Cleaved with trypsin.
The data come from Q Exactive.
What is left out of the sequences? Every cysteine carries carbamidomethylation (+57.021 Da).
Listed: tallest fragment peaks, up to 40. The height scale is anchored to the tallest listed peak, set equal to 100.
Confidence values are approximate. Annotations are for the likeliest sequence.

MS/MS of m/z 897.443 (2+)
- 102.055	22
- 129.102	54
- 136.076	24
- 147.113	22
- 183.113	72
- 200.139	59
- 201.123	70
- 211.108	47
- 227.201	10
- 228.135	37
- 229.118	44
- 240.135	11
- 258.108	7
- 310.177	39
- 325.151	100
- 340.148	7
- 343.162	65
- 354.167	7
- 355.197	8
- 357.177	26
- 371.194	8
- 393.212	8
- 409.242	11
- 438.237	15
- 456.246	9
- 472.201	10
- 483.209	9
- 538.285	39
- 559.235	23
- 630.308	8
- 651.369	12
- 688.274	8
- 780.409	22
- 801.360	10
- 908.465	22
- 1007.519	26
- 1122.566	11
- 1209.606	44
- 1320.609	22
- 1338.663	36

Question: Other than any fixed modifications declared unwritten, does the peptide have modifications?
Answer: No modification to report.

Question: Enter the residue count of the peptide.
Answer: The peptide has 15 residues.

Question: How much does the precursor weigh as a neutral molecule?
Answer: Mass (neutral) 1792.871 Da, computed as (m/z − 1.00728) × 2.

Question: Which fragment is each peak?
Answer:
147.113: y1 +K
310.177: y2 +Y
409.242: y3 +V
538.285: y4 +E
651.369: y5 +I
780.409: y6 +E
908.465: y7 +Q
1122.566: y9 +DV
1209.606: y10 +S
1338.663: y11 +E
229.118: b2 +EV
343.162: b3 +N
456.246: b4 +L
129.102: y1-H2O
1320.609: y11-H2O
211.108: b2-H2O
325.151: b3-H2O
438.237: b4-H2O
102.055: a1
201.123: a2
200.139: internal NL-CO
228.135: internal NL
258.108: internal QE
357.177: internal NLE
371.194: internal QEI
472.201: internal DVQE
136.076: imm Y

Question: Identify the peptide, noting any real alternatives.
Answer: EVNLESDVQEIEVYK [secure, 99%]